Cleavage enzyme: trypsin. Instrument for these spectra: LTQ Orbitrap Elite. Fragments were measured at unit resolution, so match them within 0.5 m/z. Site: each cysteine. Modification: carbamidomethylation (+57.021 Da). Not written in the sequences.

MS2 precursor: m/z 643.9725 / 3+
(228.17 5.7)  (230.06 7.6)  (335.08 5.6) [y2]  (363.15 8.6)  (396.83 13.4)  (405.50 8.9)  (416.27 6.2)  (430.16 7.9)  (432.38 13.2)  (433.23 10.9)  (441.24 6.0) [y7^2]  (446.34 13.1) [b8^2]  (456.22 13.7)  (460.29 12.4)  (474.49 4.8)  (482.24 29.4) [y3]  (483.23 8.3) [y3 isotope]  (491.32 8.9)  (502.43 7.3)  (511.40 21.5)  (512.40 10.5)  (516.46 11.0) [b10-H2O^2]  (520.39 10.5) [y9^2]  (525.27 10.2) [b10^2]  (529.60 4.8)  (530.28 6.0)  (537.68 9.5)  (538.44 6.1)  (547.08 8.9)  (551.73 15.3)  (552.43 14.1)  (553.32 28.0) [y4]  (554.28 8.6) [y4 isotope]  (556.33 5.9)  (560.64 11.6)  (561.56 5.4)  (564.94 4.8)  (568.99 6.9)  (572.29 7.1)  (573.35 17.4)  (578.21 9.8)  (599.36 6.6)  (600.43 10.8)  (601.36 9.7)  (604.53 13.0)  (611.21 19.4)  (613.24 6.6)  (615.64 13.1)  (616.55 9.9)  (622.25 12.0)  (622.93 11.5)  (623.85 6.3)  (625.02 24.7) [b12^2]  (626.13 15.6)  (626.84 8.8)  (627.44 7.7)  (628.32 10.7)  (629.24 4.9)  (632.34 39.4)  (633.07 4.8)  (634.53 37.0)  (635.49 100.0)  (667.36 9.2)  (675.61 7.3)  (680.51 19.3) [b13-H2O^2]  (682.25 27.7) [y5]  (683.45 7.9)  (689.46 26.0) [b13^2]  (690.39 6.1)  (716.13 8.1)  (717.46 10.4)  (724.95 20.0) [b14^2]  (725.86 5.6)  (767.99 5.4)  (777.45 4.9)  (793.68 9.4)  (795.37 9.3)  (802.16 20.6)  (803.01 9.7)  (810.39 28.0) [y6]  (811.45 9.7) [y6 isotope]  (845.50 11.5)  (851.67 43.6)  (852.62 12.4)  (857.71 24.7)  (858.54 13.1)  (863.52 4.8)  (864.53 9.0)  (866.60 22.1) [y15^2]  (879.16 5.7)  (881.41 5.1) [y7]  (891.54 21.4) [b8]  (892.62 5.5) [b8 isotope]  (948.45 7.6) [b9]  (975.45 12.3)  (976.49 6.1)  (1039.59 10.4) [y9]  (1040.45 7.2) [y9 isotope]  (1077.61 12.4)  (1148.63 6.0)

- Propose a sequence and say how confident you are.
  VVQCHGPIGTAQEAFCR
ID confidence: confident, 99%

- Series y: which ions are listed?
  y2, y3, y4, y5, y6, y7, y9 and y15.